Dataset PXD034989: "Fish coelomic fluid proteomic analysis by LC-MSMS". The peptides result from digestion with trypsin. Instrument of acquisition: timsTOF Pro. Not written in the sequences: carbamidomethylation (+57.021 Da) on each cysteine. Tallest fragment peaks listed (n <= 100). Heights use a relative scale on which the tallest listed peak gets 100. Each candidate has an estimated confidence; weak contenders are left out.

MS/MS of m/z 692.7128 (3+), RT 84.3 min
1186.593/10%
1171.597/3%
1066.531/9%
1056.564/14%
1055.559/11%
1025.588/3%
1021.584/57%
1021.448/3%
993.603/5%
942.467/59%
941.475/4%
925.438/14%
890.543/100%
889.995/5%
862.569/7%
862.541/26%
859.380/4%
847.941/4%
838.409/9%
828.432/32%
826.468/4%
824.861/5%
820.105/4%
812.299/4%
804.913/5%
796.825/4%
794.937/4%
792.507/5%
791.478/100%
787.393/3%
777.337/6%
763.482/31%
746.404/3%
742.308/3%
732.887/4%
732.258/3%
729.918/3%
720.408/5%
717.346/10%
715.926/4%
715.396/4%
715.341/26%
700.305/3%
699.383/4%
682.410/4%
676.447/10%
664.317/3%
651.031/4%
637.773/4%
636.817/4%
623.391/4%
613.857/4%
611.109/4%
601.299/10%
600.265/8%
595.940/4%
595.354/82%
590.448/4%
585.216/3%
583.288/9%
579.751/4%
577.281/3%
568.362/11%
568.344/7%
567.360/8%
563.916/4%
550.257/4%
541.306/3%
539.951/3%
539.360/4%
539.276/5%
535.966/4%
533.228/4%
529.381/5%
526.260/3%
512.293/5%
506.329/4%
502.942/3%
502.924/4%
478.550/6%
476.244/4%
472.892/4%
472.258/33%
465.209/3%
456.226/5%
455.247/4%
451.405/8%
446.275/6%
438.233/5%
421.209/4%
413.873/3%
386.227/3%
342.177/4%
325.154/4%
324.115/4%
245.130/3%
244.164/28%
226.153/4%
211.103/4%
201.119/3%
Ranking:
1. DLRPIPVVMINLNEPMPK	0.99
Modifications: none
Precursor error: -5.1 ppm
Explained intensity: 63%
Cleavages seen: 10 of 17
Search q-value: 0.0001
Observed mass: 2075.117 Da
Residues whose order the peaks leave open: D1-I5, P6-V7, P15-M16, P17-K18
Assigned peaks: 226.153 y2-H2O; 244.164 y2; 245.130 internal MI; 342.177 internal NLN; 472.258 y4; 506.329 internal PIPVV; 567.360 a5; 583.288 y5-H2O; 595.354 b5; 601.299 y5; 715.341 y6; 732.887 y13-NH3^2; 763.482 a7; 791.478 b7; 828.432 y7; 890.543 b8; 925.438 y8-NH3; 942.467 y8; 1021.584 b9; 1055.559 y9; 1056.564 y9 13C; 1186.593 y10